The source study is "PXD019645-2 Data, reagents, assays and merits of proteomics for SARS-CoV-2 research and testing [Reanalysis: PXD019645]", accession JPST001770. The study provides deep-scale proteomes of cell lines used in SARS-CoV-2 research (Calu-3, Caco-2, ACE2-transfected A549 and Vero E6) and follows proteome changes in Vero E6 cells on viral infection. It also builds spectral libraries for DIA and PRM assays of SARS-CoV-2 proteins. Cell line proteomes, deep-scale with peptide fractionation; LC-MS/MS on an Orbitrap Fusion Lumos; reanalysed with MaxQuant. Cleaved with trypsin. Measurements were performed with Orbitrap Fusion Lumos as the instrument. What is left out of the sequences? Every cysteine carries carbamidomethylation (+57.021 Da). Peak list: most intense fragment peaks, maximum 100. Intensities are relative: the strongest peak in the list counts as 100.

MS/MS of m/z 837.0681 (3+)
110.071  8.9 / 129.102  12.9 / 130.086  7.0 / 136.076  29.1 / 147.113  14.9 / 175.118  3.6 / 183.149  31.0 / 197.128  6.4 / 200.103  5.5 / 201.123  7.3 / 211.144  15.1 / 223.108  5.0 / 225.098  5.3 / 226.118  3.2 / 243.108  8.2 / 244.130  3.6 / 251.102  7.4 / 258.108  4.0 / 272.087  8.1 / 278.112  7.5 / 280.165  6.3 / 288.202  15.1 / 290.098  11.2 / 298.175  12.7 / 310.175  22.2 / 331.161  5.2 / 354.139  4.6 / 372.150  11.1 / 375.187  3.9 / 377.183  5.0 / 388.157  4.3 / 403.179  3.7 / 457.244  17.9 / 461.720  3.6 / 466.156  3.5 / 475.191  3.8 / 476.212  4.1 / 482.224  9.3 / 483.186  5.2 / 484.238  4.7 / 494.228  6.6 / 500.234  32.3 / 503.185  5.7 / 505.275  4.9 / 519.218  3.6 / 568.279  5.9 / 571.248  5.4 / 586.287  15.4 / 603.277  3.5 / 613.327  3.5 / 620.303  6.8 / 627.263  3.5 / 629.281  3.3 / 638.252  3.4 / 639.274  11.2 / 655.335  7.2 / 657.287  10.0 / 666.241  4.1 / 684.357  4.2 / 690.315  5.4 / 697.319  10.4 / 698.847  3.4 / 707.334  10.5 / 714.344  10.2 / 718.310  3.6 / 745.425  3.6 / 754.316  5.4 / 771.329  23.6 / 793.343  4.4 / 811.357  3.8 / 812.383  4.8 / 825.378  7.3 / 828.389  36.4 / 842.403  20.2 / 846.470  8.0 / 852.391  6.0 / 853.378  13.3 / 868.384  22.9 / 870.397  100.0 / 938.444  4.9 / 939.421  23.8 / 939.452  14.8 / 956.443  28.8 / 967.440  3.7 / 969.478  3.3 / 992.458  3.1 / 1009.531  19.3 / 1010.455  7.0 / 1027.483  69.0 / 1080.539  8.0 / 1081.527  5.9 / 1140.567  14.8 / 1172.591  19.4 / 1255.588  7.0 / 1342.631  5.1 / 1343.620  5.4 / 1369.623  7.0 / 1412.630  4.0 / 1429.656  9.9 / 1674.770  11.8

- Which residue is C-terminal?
  Residue: lysine (K).

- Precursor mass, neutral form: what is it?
  That works out to 2508.182 Da: (m/z − 1.00728) × 3.

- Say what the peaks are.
  - 147.113: y1 +K
- 310.175: y2 +Y
- 457.244: y3 +F
- 586.287: y4 +E
- 714.344: y5 +Q
- 828.389: y6 +N
- 956.443: y7 +Q
- 1027.483: y8 +A
- 1140.567: y9 +I
- 1255.588: y10 +D
- 1342.631: y11 +S
- 1429.656: y12 +S
- 251.102: b2 +YS
- 494.228: b4 +DK
- 657.287: b5 +Y
- 771.329: b6 +N
- 870.397: b7 +V
- 1080.539: b9 +PI
- 1369.623: b12 +SSD
- 129.102: y1-H2O
- 130.086: y1-NH3
- 568.279: y4-H2O
- 697.319: y5-NH3
- 811.357: y6-NH3
- 938.444: y7-H2O
- 939.421: y7-NH3
- 1010.455: y8-NH3
- 1412.630: y12-NH3
- 476.212: b4-H2O
- 639.274: b5-H2O
- 852.391: b7-H2O
- 853.378: b7-NH3
- 223.108: a2
- 842.403: a7
- 183.149: internal PI-CO
- 197.128: internal VP
- 200.103: internal AQ
- 201.123: internal IS
- 211.144: internal PI
- 243.108: internal QN
- 244.130: internal DK
- 258.108: internal QE
- 272.087: internal SSD-H2O
- 278.112: internal YN
- 280.165: internal PIS-H2O
- 290.098: internal SSD
- 298.175: internal PIS
- 331.161: internal SDK
- 354.139: internal NQE-H2O
- 372.150: internal NQE
- 377.183: internal YNV
- 403.179: internal ISSD
- 500.234: internal PISSD
- 505.275: internal KYNV
- 519.218: internal NQEF
- 136.076: imm. Y

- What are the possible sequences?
  YSDKYNVPISSDIAQNQEFYK (confidence 99%)